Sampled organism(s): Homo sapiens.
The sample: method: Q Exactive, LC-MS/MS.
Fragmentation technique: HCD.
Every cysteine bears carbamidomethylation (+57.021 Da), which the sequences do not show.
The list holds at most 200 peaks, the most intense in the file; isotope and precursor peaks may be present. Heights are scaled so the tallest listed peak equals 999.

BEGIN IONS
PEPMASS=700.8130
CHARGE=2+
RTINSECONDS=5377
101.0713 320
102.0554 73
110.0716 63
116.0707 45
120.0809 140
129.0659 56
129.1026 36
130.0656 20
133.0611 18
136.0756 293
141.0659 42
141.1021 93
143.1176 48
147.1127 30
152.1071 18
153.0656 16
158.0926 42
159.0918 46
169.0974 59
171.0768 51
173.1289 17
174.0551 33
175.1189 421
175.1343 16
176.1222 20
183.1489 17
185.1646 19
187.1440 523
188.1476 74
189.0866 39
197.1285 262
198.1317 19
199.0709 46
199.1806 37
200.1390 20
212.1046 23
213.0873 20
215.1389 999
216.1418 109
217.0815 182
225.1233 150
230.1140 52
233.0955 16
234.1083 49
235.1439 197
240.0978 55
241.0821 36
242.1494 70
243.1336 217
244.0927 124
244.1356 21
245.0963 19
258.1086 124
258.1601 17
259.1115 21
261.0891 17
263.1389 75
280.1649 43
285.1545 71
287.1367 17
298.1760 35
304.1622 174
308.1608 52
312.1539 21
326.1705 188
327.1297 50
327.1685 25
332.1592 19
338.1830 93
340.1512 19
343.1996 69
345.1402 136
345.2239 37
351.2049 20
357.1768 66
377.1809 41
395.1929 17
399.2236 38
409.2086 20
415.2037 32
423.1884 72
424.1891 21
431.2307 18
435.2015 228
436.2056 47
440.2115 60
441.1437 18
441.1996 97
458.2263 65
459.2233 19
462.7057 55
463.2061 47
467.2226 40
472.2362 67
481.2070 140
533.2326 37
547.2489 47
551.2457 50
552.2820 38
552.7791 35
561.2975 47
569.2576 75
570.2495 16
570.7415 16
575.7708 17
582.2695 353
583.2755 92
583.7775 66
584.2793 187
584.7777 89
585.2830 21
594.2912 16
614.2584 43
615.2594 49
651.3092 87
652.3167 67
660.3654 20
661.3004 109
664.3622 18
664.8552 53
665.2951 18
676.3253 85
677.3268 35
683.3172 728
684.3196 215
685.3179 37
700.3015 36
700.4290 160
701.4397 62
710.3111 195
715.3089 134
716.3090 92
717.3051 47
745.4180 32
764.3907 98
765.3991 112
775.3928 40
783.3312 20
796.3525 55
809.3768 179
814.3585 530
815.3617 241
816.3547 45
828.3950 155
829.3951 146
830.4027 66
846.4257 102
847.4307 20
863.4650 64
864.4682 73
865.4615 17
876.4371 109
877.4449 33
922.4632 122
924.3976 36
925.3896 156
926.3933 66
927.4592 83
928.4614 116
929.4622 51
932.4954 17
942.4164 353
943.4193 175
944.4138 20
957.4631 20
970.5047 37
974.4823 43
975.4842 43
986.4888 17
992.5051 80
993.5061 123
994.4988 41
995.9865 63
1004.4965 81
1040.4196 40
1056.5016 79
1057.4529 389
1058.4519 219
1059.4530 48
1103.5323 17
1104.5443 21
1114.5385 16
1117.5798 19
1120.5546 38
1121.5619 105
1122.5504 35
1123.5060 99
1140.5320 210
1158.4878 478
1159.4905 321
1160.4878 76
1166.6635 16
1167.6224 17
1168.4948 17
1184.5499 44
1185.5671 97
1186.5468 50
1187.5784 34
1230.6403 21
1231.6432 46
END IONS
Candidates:
- ELTDQMTFMER, probability 99%
PTMs: none | Molecular formula: C58H93N15O21S2 | Calculated monoisotopic mass: 1399.6112 Da | Precursor mass error: +0.2 ppm | Intensity explained: 49% | Protein's organism: Homo sapiens | Order taken from the database: E1-L2
Peak annotations:
immonium Q: 101.0713
a1+: 102.0554
immonium F: 120.0809
y1-NH3+: 158.0926
y1+: 175.1189
y1+ isotope: 176.1222
internal-TD-CO: 189.0866
internal-TD-H2O: 199.0709
a2+: 215.1389
a2+ isotope: 216.1418
internal-TD: 217.0815
b2-H2O+: 225.1233
internal-MT: 233.0955
b2+: 243.1336
internal-DQ: 244.0927
b2+ isotope: 244.1356
internal-DQ isotope: 245.0963
internal-ME: 261.0891
y2-NH3+: 287.1367
y2+: 304.1622
b3-H2O+: 326.1705
internal-TDQ-H2O: 327.1297
internal-TDQ: 345.1402
y3+: 435.2015
y3+ isotope: 436.2056
b4-H2O+: 441.1996
internal-LTDQ: 458.2263
y7-H2O++: 462.7057
y7-H2O++ isotope: 463.2061
b5-H2O+: 569.2576
y9-H2O++: 570.7415
y4+: 582.2695
y4+ isotope: 583.2755
y5+: 683.3172
y5+ isotope: 684.3196
y5+ 2nd isotope: 685.3179
y6-H2O+: 796.3525
y6+: 814.3585
y6+ isotope: 815.3617
y7-H2O+: 924.3976
y7-NH3+: 925.3896
y7-NH3+ isotope: 926.3933
y7+: 942.4164
y7+ isotope: 943.4193
y8-NH3+: 1040.4196
y8+: 1057.4529
y8+ isotope: 1058.4519
y8+ 2nd isotope: 1059.4530
y9+: 1158.4878
y9+ isotope: 1159.4905
y9+ 2nd isotope: 1160.4878